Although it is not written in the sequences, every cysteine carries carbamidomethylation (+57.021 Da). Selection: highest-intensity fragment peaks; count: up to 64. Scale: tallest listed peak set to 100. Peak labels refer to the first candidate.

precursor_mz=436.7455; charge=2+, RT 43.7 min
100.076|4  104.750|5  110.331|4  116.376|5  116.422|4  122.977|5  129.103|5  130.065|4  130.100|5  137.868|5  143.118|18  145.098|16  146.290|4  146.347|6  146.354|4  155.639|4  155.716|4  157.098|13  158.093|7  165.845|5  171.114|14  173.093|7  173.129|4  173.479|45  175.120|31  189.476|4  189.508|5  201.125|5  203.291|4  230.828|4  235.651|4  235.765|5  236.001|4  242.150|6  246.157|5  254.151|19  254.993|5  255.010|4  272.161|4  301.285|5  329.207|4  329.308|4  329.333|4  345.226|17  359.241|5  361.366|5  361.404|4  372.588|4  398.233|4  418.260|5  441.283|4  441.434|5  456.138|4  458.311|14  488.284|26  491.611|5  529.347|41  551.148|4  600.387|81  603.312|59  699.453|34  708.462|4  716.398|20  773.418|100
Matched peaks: y1 +R 175.120, y2 +A 246.157, y3 +L 359.241, y4 +E 488.284, y5 +D 603.312, y6 +L 716.398, y7 +G 773.418, b2 +VG 157.098, y1-NH3 158.093, a2 129.103
Top candidate: VGLDELAR - 99%
Modified residues: none; Formula: C37H65N11O13; Calculated mass: 871.4763 Da; Share of listed intensity explained: 35%; Bond coverage: 7 of 7; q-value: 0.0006; Species: Nitratidesulfovibrio vulgaris; Observed mass: 871.476 Da; Order not shown by the fragments: none
Likely also present: ATVAALGLR, charge 2, m/z 436.27; its peaks: b2 173.093, b3 272.161, y3 345.226, y4 458.311, y5 529.347, y6 600.387, y7 699.453

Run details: The sample was taken from Nitratidesulfovibrio vulgaris str. Hildenborough. The sample: strain: Hildenborough DSM 644; material: whole cell pellet; treatment: no sulfamethoxazole; dose: 0 µM; medium: hydrogen, acetate, sulfate; time: day 31, late stationary phase; extract: tryptic digest of crude extract. Proteins were cut into peptides with trypsin. Fragmentation by HCD; spectra measured on Orbitrap Fusion.